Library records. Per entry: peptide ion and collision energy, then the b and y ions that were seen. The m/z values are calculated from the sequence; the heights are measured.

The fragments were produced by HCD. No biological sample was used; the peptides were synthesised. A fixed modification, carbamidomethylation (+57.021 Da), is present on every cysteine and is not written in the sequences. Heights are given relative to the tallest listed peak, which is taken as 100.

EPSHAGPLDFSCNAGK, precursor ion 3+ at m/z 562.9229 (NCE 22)
147.113   2 "y1";
204.134   9 "y2";
275.126   3 "y5++";
275.171   3 "y3";
318.642   19 "y6++";
389.214   9 "y4";
392.176   59 "y7++";
395.198   2 "b8++";
449.690   20 "y8++";
452.712   3 "b9++";
526.246   3 "b10++";
549.245   47 "y5";
554.758   8 "y10++";
569.762   2 "b11++";
636.277   100 "y6";
730.833   2 "y14++";
742.317   1 "b14++";
783.345   46 "y7";
789.389   3 "b8";
898.372   55 "y8";
904.416   7 "b9";
1011.456   5 "y9"

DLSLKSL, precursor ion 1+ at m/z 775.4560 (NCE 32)
219.134   2 "y2";
229.118   41 "b2";
316.150   100 "b3";
347.229   64 "y3";
429.234   11 "b4";
460.313   15 "y4";
547.345   12 "y5";
557.329   8 "b5";
644.361   39 "b6";
660.429   3 "y6"

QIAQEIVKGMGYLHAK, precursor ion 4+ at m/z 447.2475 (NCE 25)
147.113   8 "y1";
178.108   4 "y3++";
218.150   8 "y2";
234.650   8 "y4++";
242.150   2 "b2";
335.516   4 "y9+++";
344.692   6 "y6++";
355.209   16 "y3";
368.539   4 "y10+++";
406.234   18 "y11+++";
449.248   4 "y12+++";
468.293   14 "y4";
491.934   4 "y13+++";
502.771   31 "y9++";
515.613   37 "y14+++";
547.292   10 "b15+++";
552.305   57 "y10++";
608.847   31 "y11++";
673.368   100 "y12++";
683.372   4 "b6";
688.378   16 "y6";
737.398   10 "y13++";
772.916   4 "y14++";
876.440   16 "y8"

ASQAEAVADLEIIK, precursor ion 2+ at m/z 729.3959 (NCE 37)
147.113   53 "y1";
159.076   25 "b2";
260.197   54 "y2";
287.135   85 "b3";
358.172   80 "b4";
373.281   56 "y3";
487.215   16 "b5";
502.324   46 "y4";
558.252   18 "b6";
615.408   67 "y5";
657.320   9 "b7";
728.357   28 "b8";
730.435   36 "y6";
801.472   100 "y7";
900.540   65 "y8";
971.577   71 "y9";
1100.620   46 "y10";
1171.657   52 "y11"

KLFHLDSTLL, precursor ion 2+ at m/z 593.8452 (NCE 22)
132.102   11 "y1";
245.186   18 "y2";
389.255   3 "b3";
471.756   15 "b8++";
526.314   6 "b4";
528.298   100 "b9++";
548.293   4 "y5";
639.398   7 "b5";
661.377   3 "y6";
754.425   4 "b6";
798.436   6 "y7";
841.457   6 "b7";
942.504   28 "b8";
1055.588   18 "b9"

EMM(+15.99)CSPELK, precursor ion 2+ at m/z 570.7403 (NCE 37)
147.113   53 "y1";
260.197   82 "y2";
261.090   8 "b2";
389.239   8 "y3";
408.126   3 "b3";
440.699   5 "y7++";
486.292   100 "y4";
506.219   2 "y8++";
573.324   50 "y5";
733.355   56 "y6";
880.390   16 "y7"

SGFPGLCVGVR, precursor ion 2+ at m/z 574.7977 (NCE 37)
145.061   4 "b2";
175.119   15 "y1";
274.187   2 "y2";
292.129   3 "b3";
295.658   1 "y5++";
331.209   14 "y3";
429.237   68 "y8++";
430.277   15 "y4";
590.308   42 "y5";
703.392   24 "y6";
760.413   88 "y7";
857.466   100 "y8"

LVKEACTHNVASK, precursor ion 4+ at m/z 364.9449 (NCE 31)
147.113   76 "y1";
213.160   13 "b2";
234.145   100 "y2";
305.182   72 "y3";
328.180   19 "y6++";
351.843   9 "b9+++";
378.704   10 "y7++";
404.250   25 "y4";
415.540   42 "y11+++";
448.563   15 "y12+++";
458.719   26 "y8++";
494.237   44 "y9++";
518.293   58 "y5";
527.261   13 "b9++";
558.759   49 "y10++";
622.806   31 "y11++";
655.352   31 "y6";
756.400   32 "y7";
987.468   11 "y9"

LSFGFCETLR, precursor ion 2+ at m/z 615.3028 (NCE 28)
175.119   7 "y1";
201.123   23 "b2";
288.203   4 "y2";
339.666   3 "y5++";
389.251   9 "y3";
405.213   5 "b4";
413.200   15 "y6++";
441.711   3 "y7++";
515.245   74 "y8++";
518.293   15 "y4";
552.282   2 "b5";
558.761   9 "y9++";
678.324   51 "y5";
825.392   32 "y6";
882.414   100 "y7";
1029.482   46 "y8";
1116.514   30 "y9"

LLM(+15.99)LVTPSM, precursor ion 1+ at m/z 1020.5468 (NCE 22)
334.143   5 "y3";
374.211   11 "b3";
435.191   21 "y4";
487.295   20 "b4";
534.259   1 "y5";
586.363   46 "b5";
647.343   4 "y6";
687.411   100 "b6";
784.464   2 "b7";
794.379   3 "y7";
871.496   5 "b8"

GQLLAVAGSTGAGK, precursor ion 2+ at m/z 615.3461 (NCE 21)
147.113   2 "y1";
186.087   57 "b2";
204.134   12 "y2";
275.171   4 "y3";
299.171   82 "b3";
332.193   7 "y4";
412.255   39 "b4";
433.241   7 "y5";
466.264   11 "y11++";
483.293   42 "b5";
520.273   13 "y6";
522.806   18 "y12++";
577.294   100 "y7";
582.361   44 "b6";
648.331   100 "y8";
653.398   38 "b7";
710.420   7 "b8";
747.400   80 "y9";
797.452   3 "b9";
818.437   97 "y10";
898.499   1 "b10";
931.521   48 "y11";
955.521   1 "b11";
1026.558   5 "b12";
1044.605   23 "y12"